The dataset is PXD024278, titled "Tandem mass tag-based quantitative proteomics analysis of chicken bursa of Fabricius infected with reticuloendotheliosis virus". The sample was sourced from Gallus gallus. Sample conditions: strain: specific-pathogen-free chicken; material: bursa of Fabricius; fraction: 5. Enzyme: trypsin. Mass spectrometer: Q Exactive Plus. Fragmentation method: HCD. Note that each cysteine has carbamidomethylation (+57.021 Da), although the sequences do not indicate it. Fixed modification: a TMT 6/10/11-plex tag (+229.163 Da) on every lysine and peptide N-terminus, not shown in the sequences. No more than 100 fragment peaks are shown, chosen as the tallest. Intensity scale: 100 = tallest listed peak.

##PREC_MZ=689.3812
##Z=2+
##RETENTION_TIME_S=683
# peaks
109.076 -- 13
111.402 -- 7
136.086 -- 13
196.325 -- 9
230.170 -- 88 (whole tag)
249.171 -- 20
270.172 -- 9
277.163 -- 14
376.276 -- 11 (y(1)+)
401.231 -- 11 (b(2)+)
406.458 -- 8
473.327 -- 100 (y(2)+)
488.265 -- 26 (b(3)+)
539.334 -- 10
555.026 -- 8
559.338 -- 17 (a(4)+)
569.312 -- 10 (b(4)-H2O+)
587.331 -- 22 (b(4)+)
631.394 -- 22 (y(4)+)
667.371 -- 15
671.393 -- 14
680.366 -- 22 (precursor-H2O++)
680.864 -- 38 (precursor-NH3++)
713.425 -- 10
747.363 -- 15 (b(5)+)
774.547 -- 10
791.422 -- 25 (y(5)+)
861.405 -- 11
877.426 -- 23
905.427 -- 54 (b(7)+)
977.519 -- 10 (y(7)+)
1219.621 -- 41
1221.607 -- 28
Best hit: GNSVCGTPK (almost certain)
Theoretical neutral mass: 1376.7488 Da | Matched intensity: 64% | Bonds covered: 6 of 8 | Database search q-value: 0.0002 | Protein's organism: Gallus gallus | Measured neutral mass: 1376.748 Da